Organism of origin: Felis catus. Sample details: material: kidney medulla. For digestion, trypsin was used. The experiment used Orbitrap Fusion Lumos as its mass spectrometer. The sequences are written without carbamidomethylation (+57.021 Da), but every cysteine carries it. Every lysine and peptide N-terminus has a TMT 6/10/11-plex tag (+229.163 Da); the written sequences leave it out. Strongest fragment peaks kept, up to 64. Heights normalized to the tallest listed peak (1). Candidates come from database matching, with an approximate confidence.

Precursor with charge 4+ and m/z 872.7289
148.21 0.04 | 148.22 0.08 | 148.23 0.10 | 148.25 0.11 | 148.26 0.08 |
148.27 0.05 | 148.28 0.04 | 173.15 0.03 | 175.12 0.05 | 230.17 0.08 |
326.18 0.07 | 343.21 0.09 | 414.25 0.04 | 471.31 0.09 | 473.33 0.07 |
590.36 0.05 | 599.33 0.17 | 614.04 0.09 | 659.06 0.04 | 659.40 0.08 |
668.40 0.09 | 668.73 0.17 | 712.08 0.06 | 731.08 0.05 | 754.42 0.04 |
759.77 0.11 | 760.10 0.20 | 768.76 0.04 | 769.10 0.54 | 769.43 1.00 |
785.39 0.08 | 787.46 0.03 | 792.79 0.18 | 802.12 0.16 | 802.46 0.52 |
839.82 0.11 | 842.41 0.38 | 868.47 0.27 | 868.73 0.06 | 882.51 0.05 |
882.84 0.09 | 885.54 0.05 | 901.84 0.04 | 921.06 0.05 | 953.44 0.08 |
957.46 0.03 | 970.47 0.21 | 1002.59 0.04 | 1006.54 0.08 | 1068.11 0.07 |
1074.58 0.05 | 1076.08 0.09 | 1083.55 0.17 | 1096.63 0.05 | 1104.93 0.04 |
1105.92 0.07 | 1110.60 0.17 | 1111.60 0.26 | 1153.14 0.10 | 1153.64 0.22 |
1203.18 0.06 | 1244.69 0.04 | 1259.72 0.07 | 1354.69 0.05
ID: unknown
Precursor neutral mass: 3486.886 Da